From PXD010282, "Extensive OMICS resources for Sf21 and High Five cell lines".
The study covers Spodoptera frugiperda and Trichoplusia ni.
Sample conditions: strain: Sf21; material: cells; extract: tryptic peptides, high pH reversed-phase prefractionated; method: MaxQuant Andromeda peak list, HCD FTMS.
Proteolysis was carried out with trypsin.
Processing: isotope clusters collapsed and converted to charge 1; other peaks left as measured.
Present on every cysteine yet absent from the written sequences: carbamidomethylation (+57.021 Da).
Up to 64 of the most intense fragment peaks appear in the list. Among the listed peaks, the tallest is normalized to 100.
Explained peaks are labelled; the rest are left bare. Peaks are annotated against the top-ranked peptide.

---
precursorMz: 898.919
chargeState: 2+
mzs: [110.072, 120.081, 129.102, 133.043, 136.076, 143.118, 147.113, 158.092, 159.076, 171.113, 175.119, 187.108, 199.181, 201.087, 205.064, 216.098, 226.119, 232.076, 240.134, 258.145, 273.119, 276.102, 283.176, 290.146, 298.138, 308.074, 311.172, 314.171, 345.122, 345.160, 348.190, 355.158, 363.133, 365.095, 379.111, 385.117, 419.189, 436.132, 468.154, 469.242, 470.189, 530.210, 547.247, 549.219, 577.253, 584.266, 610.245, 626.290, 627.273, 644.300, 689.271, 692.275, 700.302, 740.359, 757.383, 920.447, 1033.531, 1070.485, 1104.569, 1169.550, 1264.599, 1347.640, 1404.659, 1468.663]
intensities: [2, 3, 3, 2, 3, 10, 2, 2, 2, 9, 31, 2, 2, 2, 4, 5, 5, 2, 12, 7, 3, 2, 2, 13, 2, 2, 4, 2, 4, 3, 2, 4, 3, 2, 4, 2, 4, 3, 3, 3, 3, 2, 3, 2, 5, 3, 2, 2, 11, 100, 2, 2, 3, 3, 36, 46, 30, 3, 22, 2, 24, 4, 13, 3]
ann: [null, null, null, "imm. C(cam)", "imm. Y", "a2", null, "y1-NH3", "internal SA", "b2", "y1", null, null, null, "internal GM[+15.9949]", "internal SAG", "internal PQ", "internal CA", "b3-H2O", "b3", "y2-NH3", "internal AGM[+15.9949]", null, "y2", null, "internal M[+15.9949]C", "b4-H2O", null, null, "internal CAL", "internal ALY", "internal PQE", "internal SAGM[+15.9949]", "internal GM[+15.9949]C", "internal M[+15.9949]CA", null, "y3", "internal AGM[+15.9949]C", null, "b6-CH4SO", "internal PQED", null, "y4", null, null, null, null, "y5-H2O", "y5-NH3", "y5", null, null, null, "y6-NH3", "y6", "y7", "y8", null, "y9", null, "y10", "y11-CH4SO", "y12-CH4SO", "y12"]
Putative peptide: GLSAGM[+15.9949]CALYLPQEDR [firm]
Modifications: oxidation on M6
Calculated mass: 1795.8233 Da
Share of listed intensity explained: 88%
Bonds covered: 13 of 15
Protein match: Transcription elongation factor SPT5 (LOC118273716, A0A2H1V6P2)
Organism: Spodoptera frugiperda
Order not fixed by the main ion series: G1-L2, G5-M6